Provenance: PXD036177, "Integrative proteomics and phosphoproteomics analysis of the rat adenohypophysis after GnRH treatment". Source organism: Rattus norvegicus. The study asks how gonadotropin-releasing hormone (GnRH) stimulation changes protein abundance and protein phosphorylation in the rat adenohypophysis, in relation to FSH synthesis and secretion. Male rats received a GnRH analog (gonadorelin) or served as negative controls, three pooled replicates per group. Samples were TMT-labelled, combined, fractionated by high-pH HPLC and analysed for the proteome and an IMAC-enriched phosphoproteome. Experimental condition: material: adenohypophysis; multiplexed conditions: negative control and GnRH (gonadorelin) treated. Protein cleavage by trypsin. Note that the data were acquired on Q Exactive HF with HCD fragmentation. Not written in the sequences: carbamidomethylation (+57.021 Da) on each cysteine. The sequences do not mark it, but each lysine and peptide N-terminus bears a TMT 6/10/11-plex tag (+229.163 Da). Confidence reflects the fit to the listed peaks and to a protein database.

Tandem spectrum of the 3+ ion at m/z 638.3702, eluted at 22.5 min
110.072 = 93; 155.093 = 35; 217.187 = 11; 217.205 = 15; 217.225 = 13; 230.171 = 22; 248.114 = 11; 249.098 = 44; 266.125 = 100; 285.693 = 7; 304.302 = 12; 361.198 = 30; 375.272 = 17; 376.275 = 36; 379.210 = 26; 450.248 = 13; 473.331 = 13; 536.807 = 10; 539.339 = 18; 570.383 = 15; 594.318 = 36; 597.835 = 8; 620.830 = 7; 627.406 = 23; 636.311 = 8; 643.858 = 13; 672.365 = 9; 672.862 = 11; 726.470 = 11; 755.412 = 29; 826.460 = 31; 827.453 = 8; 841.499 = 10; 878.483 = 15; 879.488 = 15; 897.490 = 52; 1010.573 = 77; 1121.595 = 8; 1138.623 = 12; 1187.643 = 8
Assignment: KGPSEDDVGPPK
Est. probability: 99%
Modified residues: only the fixed ones
Error: +0.7 ppm
Bonds covered: 6 of 11
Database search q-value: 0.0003
Precursor neutral mass: 1912.089 Da
Stretches of unproven order: K1-D6
Marked peaks:
110.072 = 93 = unknown; 155.093 = 35 = unknown; 217.187 = 11 = unknown; 217.205 = 15 = unknown; 217.225 = 13 = unknown; 230.171 = 22 = whole tag; 248.114 = 11 = unknown; 249.098 = 44 = unknown; 266.125 = 100 = unknown; 285.693 = 7 = y(3)^2; 304.302 = 12 = unknown; 361.198 = 30 = unknown; 375.272 = 17 = unknown; 376.275 = 36 = y(1); 379.210 = 26 = unknown; 450.248 = 13 = unknown; 473.331 = 13 = y(2); 536.807 = 10 = b(6)^2; 539.339 = 18 = unknown; 570.383 = 15 = y(3); 594.318 = 36 = b(7)^2; 597.835 = 8 = unknown; 620.830 = 7 = unknown; 627.406 = 23 = y(4); 636.311 = 8 = unknown; 643.858 = 13 = b(8)^2; 672.365 = 9 = b(9)^2; 672.862 = 11 = b(9)^2 iso1; 726.470 = 11 = y(5); 755.412 = 29 = unknown; 826.460 = 31 = unknown; 827.453 = 8 = unknown; 841.499 = 10 = y(6); 878.483 = 15 = unknown; 879.488 = 15 = unknown; 897.490 = 52 = unknown; 1010.573 = 77 = unknown; 1121.595 = 8 = unknown; 1138.623 = 12 = unknown; 1187.643 = 8 = b(7)